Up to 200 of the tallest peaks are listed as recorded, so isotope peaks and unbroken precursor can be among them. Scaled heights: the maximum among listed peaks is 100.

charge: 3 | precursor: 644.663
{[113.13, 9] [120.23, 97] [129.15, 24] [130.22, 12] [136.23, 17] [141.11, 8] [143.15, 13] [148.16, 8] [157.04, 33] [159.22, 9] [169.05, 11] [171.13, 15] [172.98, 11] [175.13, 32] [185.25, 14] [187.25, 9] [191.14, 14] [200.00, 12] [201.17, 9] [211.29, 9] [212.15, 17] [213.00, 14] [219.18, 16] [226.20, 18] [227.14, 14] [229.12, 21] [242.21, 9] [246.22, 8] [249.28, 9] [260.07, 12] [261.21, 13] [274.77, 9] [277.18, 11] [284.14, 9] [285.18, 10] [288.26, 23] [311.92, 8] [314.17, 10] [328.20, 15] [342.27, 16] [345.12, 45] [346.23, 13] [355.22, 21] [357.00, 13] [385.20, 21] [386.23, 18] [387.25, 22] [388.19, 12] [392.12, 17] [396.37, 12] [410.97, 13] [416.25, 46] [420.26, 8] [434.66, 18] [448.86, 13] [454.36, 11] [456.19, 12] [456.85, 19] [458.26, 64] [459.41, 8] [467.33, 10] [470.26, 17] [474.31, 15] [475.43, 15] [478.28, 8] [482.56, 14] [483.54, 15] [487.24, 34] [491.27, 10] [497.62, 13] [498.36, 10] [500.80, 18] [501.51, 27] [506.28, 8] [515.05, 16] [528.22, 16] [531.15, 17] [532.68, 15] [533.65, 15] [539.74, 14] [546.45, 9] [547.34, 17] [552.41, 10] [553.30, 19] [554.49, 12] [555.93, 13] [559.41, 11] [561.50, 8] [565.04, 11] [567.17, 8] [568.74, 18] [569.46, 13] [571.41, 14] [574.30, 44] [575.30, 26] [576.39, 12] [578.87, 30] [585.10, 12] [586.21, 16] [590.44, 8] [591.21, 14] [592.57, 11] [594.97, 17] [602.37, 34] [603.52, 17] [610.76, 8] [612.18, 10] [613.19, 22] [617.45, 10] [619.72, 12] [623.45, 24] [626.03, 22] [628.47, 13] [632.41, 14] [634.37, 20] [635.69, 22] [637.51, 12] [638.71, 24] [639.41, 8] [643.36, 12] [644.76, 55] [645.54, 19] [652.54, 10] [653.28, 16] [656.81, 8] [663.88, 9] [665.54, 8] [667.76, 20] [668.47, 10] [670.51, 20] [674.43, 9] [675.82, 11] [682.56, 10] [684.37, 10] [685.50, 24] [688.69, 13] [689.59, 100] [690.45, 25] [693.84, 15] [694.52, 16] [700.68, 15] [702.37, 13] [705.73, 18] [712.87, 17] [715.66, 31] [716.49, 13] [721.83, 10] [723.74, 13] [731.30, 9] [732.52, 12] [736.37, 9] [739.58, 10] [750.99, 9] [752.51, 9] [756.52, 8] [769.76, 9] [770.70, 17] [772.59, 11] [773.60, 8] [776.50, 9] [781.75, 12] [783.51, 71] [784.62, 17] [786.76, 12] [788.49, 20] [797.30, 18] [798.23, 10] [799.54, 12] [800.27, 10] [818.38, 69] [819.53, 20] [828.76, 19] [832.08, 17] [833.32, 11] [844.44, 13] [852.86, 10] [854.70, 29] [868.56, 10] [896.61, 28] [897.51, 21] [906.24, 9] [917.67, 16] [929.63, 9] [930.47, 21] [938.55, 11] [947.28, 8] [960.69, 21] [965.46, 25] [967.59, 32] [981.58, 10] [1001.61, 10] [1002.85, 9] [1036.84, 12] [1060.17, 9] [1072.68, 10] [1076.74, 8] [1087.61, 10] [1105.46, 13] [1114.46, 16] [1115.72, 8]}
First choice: LGIDPSEAIAFEDSAAGIR 99%
PTMs: none; Elemental formula: C84H134N22O30; Calculated monoisotopic mass: 1930.9636 Da; Bonds covered: 13 of 18; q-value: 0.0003; Stretches of unproven order: L1-G2, D4-E7, E12-D13
Matched peaks: imm(F) at 120.23; a2 at 143.15; y1-H2O at 157.04; b2 at 171.13; y1 at 175.13; b3 at 284.14; y2 at 288.26; y3 at 345.12; y4 at 416.25; b9++ at 448.86; b5-H2O at 478.28; y5 at 487.24; y6 at 574.30; y12++ at 610.76; b8 at 783.51; b8 isotope at 784.62; y8 at 818.38; y8 isotope at 819.53; y9 at 965.46; b10 at 967.59

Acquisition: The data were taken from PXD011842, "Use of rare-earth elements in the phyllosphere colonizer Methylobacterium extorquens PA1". The sample under study is from Methylorubrum extorquens PA1. Sample details: strain: PA1; material: bacterial cells. Enzyme used for proteolysis: trypsin. The spectra come from Orbitrap Fusion, and fragmentation was by HCD. Low-resolution MS/MS; allow 0.5 m/z on fragment masses.